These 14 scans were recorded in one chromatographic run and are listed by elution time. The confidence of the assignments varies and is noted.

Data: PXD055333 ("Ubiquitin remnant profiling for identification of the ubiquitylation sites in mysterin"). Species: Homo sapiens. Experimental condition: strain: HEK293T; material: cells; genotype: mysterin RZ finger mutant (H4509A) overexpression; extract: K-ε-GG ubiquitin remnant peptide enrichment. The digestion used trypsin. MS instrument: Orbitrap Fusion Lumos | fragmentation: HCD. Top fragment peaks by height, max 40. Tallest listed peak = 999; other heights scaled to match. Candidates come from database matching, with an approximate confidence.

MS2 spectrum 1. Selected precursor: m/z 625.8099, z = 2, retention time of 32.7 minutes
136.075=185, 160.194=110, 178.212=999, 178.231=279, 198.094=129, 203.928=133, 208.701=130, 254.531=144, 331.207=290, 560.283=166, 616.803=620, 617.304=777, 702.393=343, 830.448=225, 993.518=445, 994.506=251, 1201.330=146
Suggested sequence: QEYQEK[+114.0429]GVR, probability 99%
Error: +0.1 ppm
Explained intensity: 54%
Protein's organism: Homo sapiens
Fragment annotation:
136.075=185 immonium Y, 160.194=110 ?, 178.212=999 ?, 178.231=279 ?, 198.094=129 ?, 203.928=133 ?, 208.701=130 ?, 254.531=144 ?, 331.207=290 y3, 560.283=166 ?, 616.803=620 precursor-18(2+), 617.304=777 precursor-17(2+), 702.393=343 y5, 830.448=225 y6, 993.518=445 y7, 994.506=251 ?, 1201.330=146 ?

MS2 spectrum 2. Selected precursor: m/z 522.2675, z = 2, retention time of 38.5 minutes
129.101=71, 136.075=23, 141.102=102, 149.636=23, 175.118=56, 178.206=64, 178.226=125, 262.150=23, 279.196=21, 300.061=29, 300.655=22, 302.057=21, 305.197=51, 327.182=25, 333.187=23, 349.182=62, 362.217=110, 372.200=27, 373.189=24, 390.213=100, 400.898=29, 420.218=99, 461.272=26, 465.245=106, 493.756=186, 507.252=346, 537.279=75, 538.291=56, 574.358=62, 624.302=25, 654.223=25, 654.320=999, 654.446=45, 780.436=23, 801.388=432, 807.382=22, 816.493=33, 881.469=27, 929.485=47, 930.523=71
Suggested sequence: K[+114.0429]FFSASSR, probability 99%
Error: +0.8 ppm
Explained intensity: 63%
Protein's organism: Homo sapiens
Fragment annotation:
129.101=71 ?, 136.075=23 ?, 141.102=102 ?, 149.636=23 ?, 175.118=56 y1, 178.206=64 ?, 178.226=125 ?, 262.150=23 y2, 279.196=21 ?, 300.061=29 ?, 300.655=22 ?, 302.057=21 ?, 305.197=51 ?, 327.182=25 ?, 333.187=23 ?, 349.182=62 y3, 362.217=110 a2, 372.200=27 b2-18, 373.189=24 b2-17, 390.213=100 b2, 400.898=29 ?, 420.218=99 y4, 461.272=26 ?, 465.245=106 ?, 493.756=186 ?, 507.252=346 y5, 537.279=75 b3, 538.291=56 ?, 574.358=62 ?, 624.302=25 ?, 654.223=25 ?, 654.320=999 y6, 654.446=45 ?, 780.436=23 ?, 801.388=432 y7, 807.382=22 ?, 816.493=33 ?, 881.469=27 ?, 929.485=47 ?, 930.523=71 ?

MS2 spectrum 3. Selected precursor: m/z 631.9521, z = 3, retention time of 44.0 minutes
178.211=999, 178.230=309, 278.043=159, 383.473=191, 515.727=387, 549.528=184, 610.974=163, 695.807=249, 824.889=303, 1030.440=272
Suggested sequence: MNK[+114.0429]QTFPEHC[+57.0215]SLC[+57.0215]K, probability 60% / something unlisted, probability 40%
Fragment annotation:
178.211=999 ?, 178.230=309 ?, 278.043=159 ?, 383.473=191 ?, 515.727=387 y8(2+), 549.528=184 ?, 610.974=163 ?, 695.807=249 ?, 824.889=303 y12(2+), 1030.440=272 y8

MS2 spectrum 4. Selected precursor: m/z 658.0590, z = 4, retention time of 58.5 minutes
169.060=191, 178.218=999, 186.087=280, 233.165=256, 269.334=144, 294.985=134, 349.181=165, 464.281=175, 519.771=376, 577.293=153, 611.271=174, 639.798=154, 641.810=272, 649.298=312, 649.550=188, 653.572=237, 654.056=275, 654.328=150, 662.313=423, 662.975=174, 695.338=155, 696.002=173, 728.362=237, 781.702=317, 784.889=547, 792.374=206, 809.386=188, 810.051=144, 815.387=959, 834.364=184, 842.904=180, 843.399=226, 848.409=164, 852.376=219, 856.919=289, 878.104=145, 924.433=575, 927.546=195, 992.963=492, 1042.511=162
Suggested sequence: GQTC[+57.0215]VVHYTGMLEDGK[+114.0429]KFDSSR, probability 75% / GQTC[+57.0215]VVHYTGMLEDGKK[+114.0429]FDSSR, probability 20%
Too few site-determining ions to place the modification firmly.
Protein's organism: Homo sapiens
Fragment annotation (best match):
169.060=191 b2-17, 178.218=999 ?, 186.087=280 b2, 233.165=256 ?, 269.334=144 ?, 294.985=134 ?, 349.181=165 y3, 464.281=175 ?, 519.771=376 y8(2+), 577.293=153 y9(2+), 611.271=174 y5, 639.798=154 ?, 641.810=272 y10(2+), 649.298=312 ?, 649.550=188 ?, 653.572=237 ?, 654.056=275 ?, 654.328=150 ?, 662.313=423 y16(3+), 662.975=174 ?, 695.338=155 y17(3+), 696.002=173 ?, 728.362=237 y18(3+), 781.702=317 y19(3+), 784.889=547 ?, 792.374=206 y13(2+), 809.386=188 ?, 810.051=144 ?, 815.387=959 y20(3+), 834.364=184 ?, 842.904=180 y14(2+), 843.399=226 y14(2+)+i, 848.409=164 ?, 852.376=219 ?, 856.919=289 ?, 878.104=145 ?, 924.433=575 y15(2+), 927.546=195 ?, 992.963=492 y16(2+), 1042.511=162 y17(2+)

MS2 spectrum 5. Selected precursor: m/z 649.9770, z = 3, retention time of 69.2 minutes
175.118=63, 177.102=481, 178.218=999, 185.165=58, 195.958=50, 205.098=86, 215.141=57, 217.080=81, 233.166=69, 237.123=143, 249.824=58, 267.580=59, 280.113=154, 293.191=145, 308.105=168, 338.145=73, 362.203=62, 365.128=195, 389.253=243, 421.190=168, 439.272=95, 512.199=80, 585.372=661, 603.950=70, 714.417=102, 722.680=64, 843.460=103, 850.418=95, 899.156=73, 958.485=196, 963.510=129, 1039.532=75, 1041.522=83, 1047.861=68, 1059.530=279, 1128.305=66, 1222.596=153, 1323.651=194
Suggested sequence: GFC[+57.0215]FITYTDEEPVK[+114.0429]K, probability 98%
Error: +0.4 ppm
Explained intensity: 59%
Protein's organism: Homo sapiens
Fragment annotation:
175.118=63 ?, 177.102=481 a2, 178.218=999 ?, 185.165=58 ?, 195.958=50 ?, 205.098=86 b2, 215.141=57 int(IT), 217.080=81 ?, 233.166=69 ?, 237.123=143 ?, 249.824=58 ?, 267.580=59 ?, 280.113=154 int(FC[+57.0215]-28), 293.191=145 y4(2+), 308.105=168 int(FC[+57.0215]), 338.145=73 ?, 362.203=62 ?, 365.128=195 b3, 389.253=243 y2, 421.190=168 int(C[+57.0215]FI), 439.272=95 ?, 512.199=80 b4, 585.372=661 y4, 603.950=70 ?, 714.417=102 y5, 722.680=64 ?, 843.460=103 y6, 850.418=95 ?, 899.156=73 ?, 958.485=196 y7, 963.510=129 ?, 1039.532=75 ?, 1041.522=83 y8-18, 1047.861=68 ?, 1059.530=279 y8, 1128.305=66 ?, 1222.596=153 y9, 1323.651=194 y10

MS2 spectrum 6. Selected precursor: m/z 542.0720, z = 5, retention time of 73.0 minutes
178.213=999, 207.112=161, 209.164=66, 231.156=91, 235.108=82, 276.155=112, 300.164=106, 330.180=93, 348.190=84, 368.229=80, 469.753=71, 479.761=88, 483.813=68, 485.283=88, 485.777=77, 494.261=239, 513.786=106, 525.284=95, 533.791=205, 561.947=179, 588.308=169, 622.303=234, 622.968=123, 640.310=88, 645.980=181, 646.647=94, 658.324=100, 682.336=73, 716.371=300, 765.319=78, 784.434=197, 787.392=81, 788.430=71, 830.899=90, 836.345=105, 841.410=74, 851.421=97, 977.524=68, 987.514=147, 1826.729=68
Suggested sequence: FSLYFLAYEDKNDIPK[+114.0429]EKDEK, probability 45% / FSLYFLAYEDKNDIPKEK[+114.0429]DEK, probability 45%
Too few site-determining ions to place the modification firmly.
Protein's organism: Homo sapiens
Fragment annotation (best match):
178.213=999 ?, 207.112=161 a2, 209.164=66 ?, 231.156=91 ?, 235.108=82 b2, 276.155=112 y2, 300.164=106 ?, 330.180=93 b3-18, 348.190=84 b3, 368.229=80 ?, 469.753=71 ?, 479.761=88 ?, 483.813=68 ?, 485.283=88 ?, 485.777=77 ?, 494.261=239 y7(2+), 513.786=106 ?, 525.284=95 ?, 533.791=205 ?, 561.947=179 ?, 588.308=169 ?, 622.303=234 y14(3+), 622.968=123 ?, 640.310=88 b5-18, 645.980=181 y15(3+), 646.647=94 ?, 658.324=100 b5, 682.336=73 ?, 716.371=300 ?, 765.319=78 ?, 784.434=197 ?, 787.392=81 ?, 788.430=71 ?, 830.899=90 ?, 836.345=105 ?, 841.410=74 int(PK[+114.0429]EKDE), 851.421=97 y13(2+), 977.524=68 ?, 987.514=147 y7, 1826.729=68 ?

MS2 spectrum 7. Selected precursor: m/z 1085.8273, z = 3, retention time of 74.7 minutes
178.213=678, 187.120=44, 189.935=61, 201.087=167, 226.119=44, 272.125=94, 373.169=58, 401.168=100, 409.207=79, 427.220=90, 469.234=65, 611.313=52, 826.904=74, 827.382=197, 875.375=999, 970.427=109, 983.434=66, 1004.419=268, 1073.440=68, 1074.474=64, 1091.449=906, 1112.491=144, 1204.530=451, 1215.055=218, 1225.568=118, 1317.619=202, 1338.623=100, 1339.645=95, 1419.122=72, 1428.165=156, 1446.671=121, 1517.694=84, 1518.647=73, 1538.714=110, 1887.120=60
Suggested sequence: EAAEPLSEPK[+114.0429]EDQEAAELLSEPEEESER, probability 90%
Error: +0.4 ppm
Explained intensity: 68%
Protein's organism: Homo sapiens
Fragment annotation:
178.213=678 ?, 187.120=44 ?, 189.935=61 ?, 201.087=167 b2, 226.119=44 ?, 272.125=94 b3, 373.169=58 ?, 401.168=100 b4, 409.207=79 ?, 427.220=90 int(EPLS), 469.234=65 ?, 611.313=52 b6, 826.904=74 ?, 827.382=197 b8, 875.375=999 y7, 970.427=109 ?, 983.434=66 ?, 1004.419=268 y8, 1073.440=68 y9-18, 1074.474=64 ?, 1091.449=906 y9, 1112.491=144 ?, 1204.530=451 y10, 1215.055=218 y20(2+), 1225.568=118 ?, 1317.619=202 y11, 1338.623=100 ?, 1339.645=95 ?, 1419.122=72 ?, 1428.165=156 y24(2+), 1446.671=121 y12, 1517.694=84 y13, 1518.647=73 ?, 1538.714=110 b13, 1887.120=60 ?

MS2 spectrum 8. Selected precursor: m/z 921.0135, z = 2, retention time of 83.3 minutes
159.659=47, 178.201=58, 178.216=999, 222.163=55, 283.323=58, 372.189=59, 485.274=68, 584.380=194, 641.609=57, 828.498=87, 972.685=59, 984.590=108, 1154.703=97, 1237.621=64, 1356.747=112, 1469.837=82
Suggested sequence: EK[+114.0429]LSDGIGVMLPQVLK, probability 90%
Error: -0.2 ppm
Explained intensity: 37%
Protein's organism: Homo sapiens
Fragment annotation:
159.659=47 ?, 178.201=58 ?, 178.216=999 ?, 222.163=55 ?, 283.323=58 ?, 372.189=59 b2, 485.274=68 b3, 584.380=194 y5, 641.609=57 ?, 828.498=87 y7, 972.685=59 ?, 984.590=108 y9, 1154.703=97 y11, 1237.621=64 ?, 1356.747=112 y13, 1469.837=82 y14

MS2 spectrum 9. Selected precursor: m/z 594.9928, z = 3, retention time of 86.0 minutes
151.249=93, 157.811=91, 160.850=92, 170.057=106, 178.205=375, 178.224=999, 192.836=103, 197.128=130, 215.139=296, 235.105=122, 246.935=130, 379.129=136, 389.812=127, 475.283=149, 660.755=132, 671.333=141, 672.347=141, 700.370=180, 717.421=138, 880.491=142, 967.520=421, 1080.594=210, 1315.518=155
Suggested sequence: ELVVDFLSYK[+114.0429]LSQK, probability 90%
Error: +0.1 ppm
Explained intensity: 29%
Protein's organism: Homo sapiens
Fragment annotation:
151.249=93 ?, 157.811=91 ?, 160.850=92 ?, 170.057=106 ?, 178.205=375 ?, 178.224=999 ?, 192.836=103 ?, 197.128=130 ?, 215.139=296 a2, 235.105=122 ?, 246.935=130 ?, 379.129=136 ?, 389.812=127 ?, 475.283=149 y4, 660.755=132 ?, 671.333=141 ?, 672.347=141 ?, 700.370=180 ?, 717.421=138 y5, 880.491=142 y6, 967.520=421 y7, 1080.594=210 y8, 1315.518=155 ?

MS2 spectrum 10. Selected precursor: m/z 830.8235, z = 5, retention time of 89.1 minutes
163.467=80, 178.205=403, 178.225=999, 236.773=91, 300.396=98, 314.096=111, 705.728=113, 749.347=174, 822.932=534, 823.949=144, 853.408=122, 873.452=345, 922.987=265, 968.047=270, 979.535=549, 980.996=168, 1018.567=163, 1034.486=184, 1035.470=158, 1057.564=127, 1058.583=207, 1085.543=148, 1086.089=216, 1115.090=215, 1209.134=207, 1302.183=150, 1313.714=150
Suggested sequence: ILGQEGDASYLASEISTWDGVIVTPSEK[+114.0429]AYEKPPEKK, probability 45% / ILGQEGDASYLASEISTWDGVIVTPSEKAYEKPPEKK[+114.0429], probability 20% / ILGQEGDASYLASEISTWDGVIVTPSEKAYEKPPEK[+114.0429]K, probability 15% / ILGQEGDASYLASEISTWDGVIVTPSEKAYEK[+114.0429]PPEKK, probability 10%
Too few site-determining ions to place the modification firmly.
Protein's organism: Homo sapiens
Fragment annotation (best match):
163.467=80 ?, 178.205=403 ?, 178.225=999 ?, 236.773=91 ?, 300.396=98 ?, 314.096=111 ?, 705.728=113 ?, 749.347=174 ?, 822.932=534 y13(2+), 823.949=144 ?, 853.408=122 b9-18, 873.452=345 y14(2+), 922.987=265 y15(2+), 968.047=270 ?, 979.535=549 y16(2+), 980.996=168 ?, 1018.567=163 y8, 1034.486=184 b10, 1035.470=158 ?, 1057.564=127 y18(2+), 1058.583=207 ?, 1085.543=148 ?, 1086.089=216 ?, 1115.090=215 y19(2+), 1209.134=207 ?, 1302.183=150 y22(2+), 1313.714=150 y10-18

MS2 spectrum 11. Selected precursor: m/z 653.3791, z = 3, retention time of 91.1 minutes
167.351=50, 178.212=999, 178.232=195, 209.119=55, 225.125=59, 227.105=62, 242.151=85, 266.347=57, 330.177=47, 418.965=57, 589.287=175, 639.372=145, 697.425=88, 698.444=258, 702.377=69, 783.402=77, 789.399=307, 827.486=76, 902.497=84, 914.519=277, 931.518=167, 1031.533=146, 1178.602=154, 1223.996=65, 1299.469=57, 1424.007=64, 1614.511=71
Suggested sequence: VK[+114.0429]ELISFLSEPEILVK, probability 90%
Error: +1.0 ppm
Explained intensity: 22%
Protein's organism: Homo sapiens
Fragment annotation:
167.351=50 ?, 178.212=999 ?, 178.232=195 ?, 209.119=55 ?, 225.125=59 ?, 227.105=62 ?, 242.151=85 ?, 266.347=57 ?, 330.177=47 ?, 418.965=57 ?, 589.287=175 ?, 639.372=145 ?, 697.425=88 b5, 698.444=258 y6, 702.377=69 ?, 783.402=77 ?, 789.399=307 ?, 827.486=76 y7, 902.497=84 ?, 914.519=277 y8, 931.518=167 b7, 1031.533=146 ?, 1178.602=154 ?, 1223.996=65 ?, 1299.469=57 ?, 1424.007=64 ?, 1614.511=71 ?

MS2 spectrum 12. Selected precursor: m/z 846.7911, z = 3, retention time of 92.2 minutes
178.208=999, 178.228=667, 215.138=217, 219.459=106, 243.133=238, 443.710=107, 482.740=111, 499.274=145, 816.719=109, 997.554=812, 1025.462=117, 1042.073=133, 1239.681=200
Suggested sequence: EIVDPLYGIAEVEIPNIQK[+114.0429]QR, probability 60% / something unlisted, probability 40%
Fragment annotation:
178.208=999 ?, 178.228=667 ?, 215.138=217 a2, 219.459=106 ?, 243.133=238 b2, 443.710=107 ?, 482.740=111 ?, 499.274=145 y7(2+), 816.719=109 ?, 997.554=812 y7, 1025.462=117 ?, 1042.073=133 ?, 1239.681=200 y9

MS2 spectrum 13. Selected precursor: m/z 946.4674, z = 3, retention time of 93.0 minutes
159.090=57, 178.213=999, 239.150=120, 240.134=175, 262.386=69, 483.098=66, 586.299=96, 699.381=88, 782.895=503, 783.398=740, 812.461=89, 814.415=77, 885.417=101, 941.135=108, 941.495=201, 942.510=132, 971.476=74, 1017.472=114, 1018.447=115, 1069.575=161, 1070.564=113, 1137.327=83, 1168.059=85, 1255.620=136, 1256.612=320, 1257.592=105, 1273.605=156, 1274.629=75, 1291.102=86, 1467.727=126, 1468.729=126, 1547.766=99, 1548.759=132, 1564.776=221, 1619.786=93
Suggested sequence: QKPNLGK[+114.0429]YDDPPDWQEILTYFR, probability 90%
Error: -0.6 ppm
Explained intensity: 62%
Protein's organism: Homo sapiens
Fragment annotation:
159.090=57 immonium W, 178.213=999 ?, 239.150=120 b2-18, 240.134=175 b2-17, 262.386=69 ?, 483.098=66 ?, 586.299=96 y4, 699.381=88 y5, 782.895=503 y12(2+), 783.398=740 y12(2+)+i, 812.461=89 y6, 814.415=77 ?, 885.417=101 ?, 941.135=108 ?, 941.495=201 y7, 942.510=132 ?, 971.476=74 ?, 1017.472=114 ?, 1018.447=115 ?, 1069.575=161 y8, 1070.564=113 ?, 1137.327=83 ?, 1168.059=85 b19-18(2+), 1255.620=136 b10-18, 1256.612=320 b10-17, 1257.592=105 ?, 1273.605=156 b10, 1274.629=75 ?, 1291.102=86 y20(2+), 1467.727=126 b12, 1468.729=126 b12+i, 1547.766=99 y12-17, 1548.759=132 y12-17+i, 1564.776=221 y12, 1619.786=93 ?

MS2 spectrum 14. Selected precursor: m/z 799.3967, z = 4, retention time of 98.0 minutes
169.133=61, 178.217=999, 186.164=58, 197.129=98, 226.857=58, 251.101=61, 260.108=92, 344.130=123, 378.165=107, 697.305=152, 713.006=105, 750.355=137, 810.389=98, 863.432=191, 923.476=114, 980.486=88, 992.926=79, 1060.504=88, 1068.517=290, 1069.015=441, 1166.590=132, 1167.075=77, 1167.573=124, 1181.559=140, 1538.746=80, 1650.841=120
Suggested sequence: VDYIMQLPVPMDAALNK[+114.0429]EELLEYEEK, probability 90%
Error: +0.4 ppm
Explained intensity: 50%
Protein's organism: Homo sapiens
Fragment annotation:
169.133=61 ?, 178.217=999 ?, 186.164=58 ?, 197.129=98 ?, 226.857=58 ?, 251.101=61 ?, 260.108=92 ?, 344.130=123 int(PMD), 378.165=107 b3, 697.305=152 y5, 713.006=105 ?, 750.355=137 b6, 810.389=98 y6, 863.432=191 b7, 923.476=114 y7, 980.486=88 ?, 992.926=79 ?, 1060.504=88 ?, 1068.517=290 y17(2+), 1069.015=441 y17(2+)+i, 1166.590=132 y19(2+), 1167.075=77 ?, 1167.573=124 ?, 1181.559=140 y9, 1538.746=80 ?, 1650.841=120 y12